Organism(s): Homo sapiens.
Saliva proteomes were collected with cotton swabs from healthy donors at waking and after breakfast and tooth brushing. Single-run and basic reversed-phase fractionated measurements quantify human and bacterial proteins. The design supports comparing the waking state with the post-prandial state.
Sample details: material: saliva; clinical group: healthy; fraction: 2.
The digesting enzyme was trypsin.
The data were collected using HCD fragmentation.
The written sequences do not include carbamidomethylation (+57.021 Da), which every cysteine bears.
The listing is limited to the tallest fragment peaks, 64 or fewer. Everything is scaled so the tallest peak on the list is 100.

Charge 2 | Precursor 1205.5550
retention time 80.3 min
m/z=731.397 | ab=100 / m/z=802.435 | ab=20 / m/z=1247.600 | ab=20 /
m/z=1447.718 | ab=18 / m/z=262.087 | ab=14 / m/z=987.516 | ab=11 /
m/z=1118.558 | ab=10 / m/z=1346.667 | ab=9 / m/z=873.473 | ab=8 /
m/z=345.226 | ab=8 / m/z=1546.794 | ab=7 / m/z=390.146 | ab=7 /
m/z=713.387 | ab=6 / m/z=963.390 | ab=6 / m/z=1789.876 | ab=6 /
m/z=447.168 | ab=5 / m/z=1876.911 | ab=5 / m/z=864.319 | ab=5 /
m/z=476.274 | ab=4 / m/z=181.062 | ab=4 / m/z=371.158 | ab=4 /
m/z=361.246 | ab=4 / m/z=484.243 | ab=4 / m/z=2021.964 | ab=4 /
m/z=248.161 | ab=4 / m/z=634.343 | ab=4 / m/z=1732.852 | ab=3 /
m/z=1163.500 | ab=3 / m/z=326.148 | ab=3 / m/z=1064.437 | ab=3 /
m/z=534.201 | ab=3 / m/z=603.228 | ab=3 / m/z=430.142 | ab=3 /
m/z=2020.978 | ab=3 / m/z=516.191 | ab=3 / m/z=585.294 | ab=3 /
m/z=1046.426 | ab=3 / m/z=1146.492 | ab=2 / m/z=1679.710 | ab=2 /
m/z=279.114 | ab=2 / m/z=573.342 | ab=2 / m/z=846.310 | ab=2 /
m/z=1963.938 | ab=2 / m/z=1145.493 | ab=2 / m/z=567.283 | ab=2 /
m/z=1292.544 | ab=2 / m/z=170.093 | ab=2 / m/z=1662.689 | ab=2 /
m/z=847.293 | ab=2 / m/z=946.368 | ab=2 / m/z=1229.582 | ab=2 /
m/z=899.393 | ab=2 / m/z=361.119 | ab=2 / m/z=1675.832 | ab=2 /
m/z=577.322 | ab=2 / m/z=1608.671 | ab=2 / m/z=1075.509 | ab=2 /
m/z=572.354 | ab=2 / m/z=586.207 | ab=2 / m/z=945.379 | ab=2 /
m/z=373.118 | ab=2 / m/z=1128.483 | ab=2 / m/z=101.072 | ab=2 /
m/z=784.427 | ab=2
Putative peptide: NM(+15.99)QGSSGGEVTVEMNAAPGTDLTK
Confidence: confident
Calculated mass: 2409.0788 Da; Error: +6.9 ppm; Cleavages seen: 21 of 23; Species: Homo sapiens; Measured neutral mass: 2409.095 Da; Order not shown by the fragments: N1-M2, T23-K24
Fragment annotation:
101.072 → Q immonium
248.161 → y2
262.087 → b2
326.148 → b3-CH4SO
361.246 → y3
371.158 → int(PGTD)
373.118 → b3-NH3
390.146 → b3
430.142 → b4-NH3
447.168 → b4
476.274 → y4
484.243 → int(PGTDL)
516.191 → b5-H2O
534.201 → b5
577.322 → y5
585.294 → int(PGTDLT)
603.228 → b6-H2O
634.343 → y6
713.387 → y7-H2O
731.397 → y7
784.427 → y8-H2O
802.435 → y8
846.310 → b9-H2O
847.293 → b9-NH3
864.319 → b9
873.473 → y9
899.393 → b10-CH4SO
945.379 → b10-H2O
946.368 → b10-NH3
963.390 → b10
987.516 → y10
1046.426 → b11-H2O
1064.437 → b11
1118.558 → y11
1145.493 → b12-H2O
1146.492 → b12-H2O isotope
1163.500 → b12
1229.582 → y12-H2O
1247.600 → y12
1292.544 → b13
1346.667 → y13
1447.718 → y14
1546.794 → y15
1608.671 → b16
1662.689 → b17-NH3
1675.832 → y16
1679.710 → b17
1732.852 → y17
1789.876 → y18
1876.911 → y19
1963.938 → y20